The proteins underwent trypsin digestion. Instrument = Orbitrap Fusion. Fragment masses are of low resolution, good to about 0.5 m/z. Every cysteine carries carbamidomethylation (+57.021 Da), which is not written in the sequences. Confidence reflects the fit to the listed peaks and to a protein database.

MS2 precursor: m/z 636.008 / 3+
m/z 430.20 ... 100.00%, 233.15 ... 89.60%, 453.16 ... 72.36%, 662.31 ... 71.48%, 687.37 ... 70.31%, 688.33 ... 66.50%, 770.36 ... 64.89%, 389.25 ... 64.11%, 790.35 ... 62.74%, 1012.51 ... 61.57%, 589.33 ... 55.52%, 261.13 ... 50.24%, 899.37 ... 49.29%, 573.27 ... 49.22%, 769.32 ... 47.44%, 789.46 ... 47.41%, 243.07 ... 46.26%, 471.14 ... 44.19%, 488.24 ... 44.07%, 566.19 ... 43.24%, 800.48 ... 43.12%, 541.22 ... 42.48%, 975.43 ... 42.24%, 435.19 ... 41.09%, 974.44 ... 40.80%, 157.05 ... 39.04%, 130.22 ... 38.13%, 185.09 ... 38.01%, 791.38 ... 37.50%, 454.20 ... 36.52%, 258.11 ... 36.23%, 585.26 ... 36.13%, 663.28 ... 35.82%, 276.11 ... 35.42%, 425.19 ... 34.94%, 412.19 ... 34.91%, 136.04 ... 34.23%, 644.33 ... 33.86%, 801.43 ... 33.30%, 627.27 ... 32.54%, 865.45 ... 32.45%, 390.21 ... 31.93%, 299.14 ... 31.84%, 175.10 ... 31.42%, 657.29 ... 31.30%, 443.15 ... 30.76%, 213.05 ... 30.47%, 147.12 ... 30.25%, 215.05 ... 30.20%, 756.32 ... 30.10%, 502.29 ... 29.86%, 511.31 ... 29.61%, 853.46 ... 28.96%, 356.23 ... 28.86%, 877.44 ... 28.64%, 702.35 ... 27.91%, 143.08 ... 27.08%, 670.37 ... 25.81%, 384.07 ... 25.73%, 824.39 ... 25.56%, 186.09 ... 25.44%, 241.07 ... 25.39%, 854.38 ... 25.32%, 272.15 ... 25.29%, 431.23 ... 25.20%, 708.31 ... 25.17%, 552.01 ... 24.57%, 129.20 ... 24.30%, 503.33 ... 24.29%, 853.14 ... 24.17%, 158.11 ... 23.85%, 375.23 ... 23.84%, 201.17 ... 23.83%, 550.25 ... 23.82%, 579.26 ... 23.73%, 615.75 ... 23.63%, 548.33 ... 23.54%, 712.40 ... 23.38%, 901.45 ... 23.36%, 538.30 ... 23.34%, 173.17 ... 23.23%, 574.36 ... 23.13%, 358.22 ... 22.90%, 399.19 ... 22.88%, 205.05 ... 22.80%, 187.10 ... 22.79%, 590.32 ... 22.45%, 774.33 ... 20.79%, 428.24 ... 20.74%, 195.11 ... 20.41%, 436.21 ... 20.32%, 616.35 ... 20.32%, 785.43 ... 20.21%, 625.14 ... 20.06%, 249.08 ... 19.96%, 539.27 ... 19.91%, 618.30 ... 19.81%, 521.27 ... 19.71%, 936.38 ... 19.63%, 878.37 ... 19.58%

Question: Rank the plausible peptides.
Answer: GKFPLIFEPSQGTETVR
Probability: 0.99

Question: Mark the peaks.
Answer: 157.05 is y1-H2O, 175.10 is y1, 272.15 is b5 2+, 358.22 is y3-NH3, 375.23 is y3, 430.20 is b4, 431.23 is b4 iso1, 488.24 is y9 2+, 662.31 is y6, 663.28 is y6 iso1, 785.43 is b7-H2O, 790.35 is y7, 791.38 is y7 iso1, 877.44 is y8, 878.37 is y8 iso1, 974.44 is y9

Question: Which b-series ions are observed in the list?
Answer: b4 and b5.

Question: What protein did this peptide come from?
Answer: Fumarate reductase iron-sulfur subunit (Tery_3726, Q10Y92), residues 312 to 328.